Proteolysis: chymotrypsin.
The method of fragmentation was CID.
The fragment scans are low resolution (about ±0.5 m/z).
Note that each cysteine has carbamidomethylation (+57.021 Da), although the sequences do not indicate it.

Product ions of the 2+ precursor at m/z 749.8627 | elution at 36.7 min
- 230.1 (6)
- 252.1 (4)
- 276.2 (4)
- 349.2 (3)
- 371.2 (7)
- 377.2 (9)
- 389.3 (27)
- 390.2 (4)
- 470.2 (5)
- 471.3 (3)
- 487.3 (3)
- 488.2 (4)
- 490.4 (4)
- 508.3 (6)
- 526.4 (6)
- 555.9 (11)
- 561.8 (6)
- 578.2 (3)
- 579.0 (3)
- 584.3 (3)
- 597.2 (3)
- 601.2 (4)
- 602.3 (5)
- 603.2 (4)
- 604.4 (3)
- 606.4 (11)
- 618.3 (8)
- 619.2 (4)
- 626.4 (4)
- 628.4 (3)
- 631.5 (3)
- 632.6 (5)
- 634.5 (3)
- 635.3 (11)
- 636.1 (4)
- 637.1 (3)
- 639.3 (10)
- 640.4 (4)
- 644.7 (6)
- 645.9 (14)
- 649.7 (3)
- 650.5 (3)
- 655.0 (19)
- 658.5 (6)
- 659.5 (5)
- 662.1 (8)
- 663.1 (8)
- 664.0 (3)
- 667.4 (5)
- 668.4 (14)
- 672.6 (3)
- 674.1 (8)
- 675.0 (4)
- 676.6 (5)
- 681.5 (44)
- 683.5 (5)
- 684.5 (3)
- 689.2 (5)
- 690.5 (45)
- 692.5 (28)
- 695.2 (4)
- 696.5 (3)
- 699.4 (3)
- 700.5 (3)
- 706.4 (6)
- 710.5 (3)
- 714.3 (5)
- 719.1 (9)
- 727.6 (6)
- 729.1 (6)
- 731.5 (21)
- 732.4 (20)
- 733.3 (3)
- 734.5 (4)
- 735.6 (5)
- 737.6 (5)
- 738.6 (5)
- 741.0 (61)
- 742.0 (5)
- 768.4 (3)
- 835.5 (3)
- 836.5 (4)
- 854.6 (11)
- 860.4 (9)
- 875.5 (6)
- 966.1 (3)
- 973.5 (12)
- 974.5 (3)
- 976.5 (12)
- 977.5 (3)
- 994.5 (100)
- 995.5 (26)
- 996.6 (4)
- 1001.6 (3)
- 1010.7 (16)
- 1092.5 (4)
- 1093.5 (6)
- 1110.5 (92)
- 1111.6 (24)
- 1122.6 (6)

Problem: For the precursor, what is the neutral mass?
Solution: 1497.711 Da, which is the difference m/z − 1.00728 multiplied by 2.

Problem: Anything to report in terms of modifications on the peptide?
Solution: No.

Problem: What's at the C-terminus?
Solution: Threonine, i.e. T.

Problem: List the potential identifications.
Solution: DNFKPEELHPTAT
Estimated confidence: 99%

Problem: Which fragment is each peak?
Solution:
230.1 → b2
349.2 → a3
371.2 → y4-H2O
377.2 → b3
389.3 → y4
390.2 → y4 isotope
487.3 → b4-H2O
488.2 → b4-NH3
508.3 → y5-H2O
526.4 → y5
555.9 → b9²⁺
584.3 → b5-H2O
602.3 → b5
635.3 → y11²⁺
639.3 → y6
640.4 → y6 isotope
655.0 → b11²⁺
681.5 → b12-H2O²⁺
690.5 → b12²⁺
692.5 → y12²⁺
714.3 → b6-NH3
741.0 → precursor-H2O²⁺
768.4 → y7
860.4 → b7
973.5 → b8
974.5 → b8 isotope
976.5 → y9-H2O
977.5 → y9-H2O isotope
994.5 → y9
995.5 → y9 isotope
1092.5 → b9-H2O
1093.5 → b9-NH3
1110.5 → b9
1111.6 → b9 isotope
1122.6 → y10

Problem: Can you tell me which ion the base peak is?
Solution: m/z: 994.5 | Ion: y9 | Description: the last 9 residues (PEELHPTAT), charge 1+

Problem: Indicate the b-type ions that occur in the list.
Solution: b2, b3, b5, b7, b8, b9, b11 and b12.

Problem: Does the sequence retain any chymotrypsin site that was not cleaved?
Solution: Yes: after F3 and L8 (2 in all).

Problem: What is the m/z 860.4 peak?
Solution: The ion b7 accounts for m/z 860.4: the first 7 residues (DNFKPEE), charge 1+.